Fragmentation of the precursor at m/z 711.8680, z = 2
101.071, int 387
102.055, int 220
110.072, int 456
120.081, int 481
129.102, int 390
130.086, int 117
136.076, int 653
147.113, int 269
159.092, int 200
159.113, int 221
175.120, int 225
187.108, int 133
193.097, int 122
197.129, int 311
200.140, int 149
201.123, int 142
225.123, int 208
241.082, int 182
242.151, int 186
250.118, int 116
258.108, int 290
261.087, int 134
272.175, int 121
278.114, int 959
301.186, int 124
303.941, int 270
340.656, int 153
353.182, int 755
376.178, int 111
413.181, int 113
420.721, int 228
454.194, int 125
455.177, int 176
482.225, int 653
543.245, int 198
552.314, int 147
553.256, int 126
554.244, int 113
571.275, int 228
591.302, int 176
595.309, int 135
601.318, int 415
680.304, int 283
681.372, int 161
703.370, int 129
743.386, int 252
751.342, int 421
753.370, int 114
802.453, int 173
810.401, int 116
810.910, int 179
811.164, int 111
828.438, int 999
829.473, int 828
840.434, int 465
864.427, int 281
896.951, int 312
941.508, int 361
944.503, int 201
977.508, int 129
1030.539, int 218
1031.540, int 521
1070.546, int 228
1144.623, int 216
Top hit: [Gln->pyro-Glu]-QLQEIFENYKK (confidence 0.99)
Modified residues: cyclisation to pyroglutamate on the N-terminus | Elemental formula: C66H99N15O20 | Mass error: +1.7 ppm | Explained intensity: 30% | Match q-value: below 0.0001 | Source protein: Nucleoprotein TPR (Tpr, F6ZDS4) | Location: 748-758 | Stretches of unproven order: Q1-L2, F6-E7, N8-K10
Fragment assignments:
b3: 353.18
b4: 482.23
immonium Y: 136.08
immonium F: 120.08
y1-H2O: 129.10
immonium Q: 101.07
y7: 941.51
a2: 197.13
y1: 147.11
y8: 1070.55
immonium E: 102.06
b2: 225.12
y4: 552.31
b5: 595.31
y1-NH3: 130.09

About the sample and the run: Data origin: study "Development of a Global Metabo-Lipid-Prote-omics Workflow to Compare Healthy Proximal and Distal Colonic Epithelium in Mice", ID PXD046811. Sample species: Mus musculus. Conditions of this sample: genotype: wild type; health: healthy. enzyme=trypsin. Instrument = Q Exactive HF-X; fragmentation = HCD.